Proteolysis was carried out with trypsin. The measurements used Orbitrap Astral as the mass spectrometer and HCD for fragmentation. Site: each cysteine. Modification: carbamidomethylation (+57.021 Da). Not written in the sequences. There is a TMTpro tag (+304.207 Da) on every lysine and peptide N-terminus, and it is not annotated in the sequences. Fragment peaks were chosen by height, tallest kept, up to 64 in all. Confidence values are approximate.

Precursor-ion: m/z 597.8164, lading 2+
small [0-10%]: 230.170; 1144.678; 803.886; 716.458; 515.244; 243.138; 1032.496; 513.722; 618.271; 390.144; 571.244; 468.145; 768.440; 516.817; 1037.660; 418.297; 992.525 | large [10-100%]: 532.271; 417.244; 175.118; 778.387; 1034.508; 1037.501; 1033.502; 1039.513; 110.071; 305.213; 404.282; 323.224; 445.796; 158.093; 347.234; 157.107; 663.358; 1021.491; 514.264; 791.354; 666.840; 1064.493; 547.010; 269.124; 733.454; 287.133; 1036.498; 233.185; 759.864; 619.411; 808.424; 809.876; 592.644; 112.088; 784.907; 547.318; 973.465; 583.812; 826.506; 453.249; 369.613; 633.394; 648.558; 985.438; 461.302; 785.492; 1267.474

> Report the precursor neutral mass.
1193.618 Da, found by subtracting 1.00728 from the m/z and multiplying the difference by 2.

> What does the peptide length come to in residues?
A total of 8 residues.

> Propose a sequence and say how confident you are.
VGSDDLER
Est. probability: 0.98

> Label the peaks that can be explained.
175.12 -> y1, 417.24 -> y3, 532.27 -> y4, 791.35 -> y7, 404.28 -> b1, 461.30 -> b2, 663.36 -> b4, 778.39 -> b5, 157.11 -> y1-H2O, 158.09 -> y1-NH3, 287.13 -> y2-NH3, 514.26 -> y4-H2O, 515.24 -> y4-NH3, 112.09 -> imm R-NH3, 305.21 -> tag ion

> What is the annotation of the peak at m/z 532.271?
At m/z 532.271: y4, corresponding to the last 4 residues (DLER), charge 1+.

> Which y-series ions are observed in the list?
y1, y3, y4 and y7.